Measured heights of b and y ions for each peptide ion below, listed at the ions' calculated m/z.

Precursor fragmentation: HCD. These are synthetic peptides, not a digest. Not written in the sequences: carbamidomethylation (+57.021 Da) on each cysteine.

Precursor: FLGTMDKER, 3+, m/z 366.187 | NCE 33
<peaks>
175.119 | 658 (y1)
216.632 | 18 (y3 2+)
261.160 | 58 (b2)
274.145 | 57 (y4 2+)
304.162 | 331 (y2)
339.666 | 287 (y5 2+)
390.189 | 209 (y6 2+)
418.700 | 285 (y7 2+)
432.257 | 678 (y3)
475.242 | 56 (y8 2+)
547.283 | 999 (y4)
678.324 | 637 (y5)
779.372 | 105 (y6)
836.393 | 253 (y7)
</peaks>

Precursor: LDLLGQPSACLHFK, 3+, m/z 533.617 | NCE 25
<peaks>
147.113 | 41 (y1)
229.118 | 421 (b2)
294.181 | 53 (y2)
342.202 | 349 (b3)
431.240 | 48 (y3)
455.286 | 47 (b4)
480.242 | 860 (y8 2+)
544.271 | 33 (y9 2+)
544.324 | 29 (y4)
572.782 | 462 (y10 2+)
629.324 | 465 (y11 2+)
640.366 | 37 (b6)
653.335 | 25 (b12 2+)
685.866 | 529 (y12 2+)
704.355 | 71 (y5)
743.380 | 336 (y13 2+)
775.392 | 96 (y6)
862.424 | 83 (y7)
959.477 | 999 (y8)
1144.557 | 93 (y10)
</peaks>

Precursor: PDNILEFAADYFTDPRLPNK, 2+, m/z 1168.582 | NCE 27
<peaks>
327.130 | 76 (b3)
358.208 | 47 (y3)
440.214 | 92 (b4)
553.298 | 76 (b5)
682.341 | 96 (b6)
683.344 | 28 (y11 2+)
724.446 | 999 (y6)
829.409 | 78 (b7)
839.473 | 27 (y7)
900.446 | 65 (b8)
940.521 | 41 (y8)
948.978 | 19 (y16 2+)
971.483 | 58 (b9)
1062.542 | 45 (y18 2+)
1086.510 | 111 (b10)
1095.529 | 15 (b19 2+)
1249.573 | 47 (b11)
1250.653 | 129 (y10)
1365.680 | 61 (y11)
1396.642 | 29 (b12)
1436.717 | 97 (y12)
1497.690 | 11 (b13)
1507.754 | 65 (y13)
1612.717 | 209 (b14)
1654.822 | 59 (y14)
1783.865 | 47 (y15)
1896.949 | 14 (y16)
</peaks>

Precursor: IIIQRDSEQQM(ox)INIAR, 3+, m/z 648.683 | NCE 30
<peaks>
175.119 | 40 (y1)
227.175 | 231 (b2)
246.156 | 38 (y2)
340.259 | 8 (b3)
359.240 | 33 (y3)
367.205 | 9 (y6 2+)
473.283 | 149 (y4)
586.367 | 135 (y5)
606.323 | 40 (b10 2+)
679.840 | 36 (b11 2+)
733.403 | 126 (y6)
738.865 | 38 (y12 2+)
802.894 | 156 (y13 2+)
826.478 | 10 (b7)
859.436 | 999 (y14 2+)
861.461 | 70 (y7)
915.978 | 166 (y15 2+)
955.521 | 98 (b8)
989.520 | 17 (y8)
1083.579 | 80 (b9)
1211.638 | 29 (b10)
</peaks>

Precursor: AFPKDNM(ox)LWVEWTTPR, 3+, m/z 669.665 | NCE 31
<peaks>
175.119 | 106 (y1)
219.113 | 259 (b2)
272.172 | 229 (y2)
373.219 | 152 (y3)
410.687 | 138 (b7 2+)
474.267 | 397 (y4)
560.268 | 144 (b9 2+)
660.346 | 806 (y5)
789.389 | 999 (y6)
820.366 | 209 (b7)
888.457 | 940 (y7)
894.941 | 230 (y14 2+)
933.450 | 298 (b8)
1074.537 | 336 (y8)
1119.529 | 52 (b9)
</peaks>

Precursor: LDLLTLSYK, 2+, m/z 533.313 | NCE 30
<peaks>
147.113 | 105 (y1)
229.118 | 821 (b2)
310.176 | 83 (y2)
342.202 | 524 (b3)
397.208 | 223 (y3)
419.258 | 62 (y7 2+)
455.286 | 50 (b4)
476.771 | 30 (y8 2+)
510.292 | 202 (y4)
556.334 | 37 (b5)
611.340 | 975 (y5)
724.424 | 764 (y6)
837.508 | 999 (y7)
952.535 | 662 (y8)
</peaks>

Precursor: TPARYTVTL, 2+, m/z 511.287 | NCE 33
<peaks>
132.102 | 470 (y1)
199.108 | 67 (b2)
233.150 | 979 (y2)
270.145 | 14 (b3)
295.158 | 97 (b5 2+)
332.218 | 8 (y3)
345.682 | 218 (b6 2+)
395.216 | 159 (b7 2+)
426.246 | 95 (b4)
445.740 | 44 (b8 2+)
460.764 | 56 (y8 2+)
589.309 | 180 (b5)
690.357 | 637 (b6)
752.430 | 41 (y6)
789.425 | 999 (b7)
823.467 | 238 (y7)
890.473 | 263 (b8)
920.520 | 143 (y8)
</peaks>

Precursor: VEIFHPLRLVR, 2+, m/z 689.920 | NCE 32
<peaks>
175.119 | 940 (y1)
229.118 | 582 (b2)
342.202 | 319 (b3)
445.788 | 99 (y7 2+)
519.322 | 70 (y8 2+)
575.864 | 999 (y9 2+)
626.330 | 195 (b5)
753.509 | 245 (y6)
1204.720 | 213 (b10)
</peaks>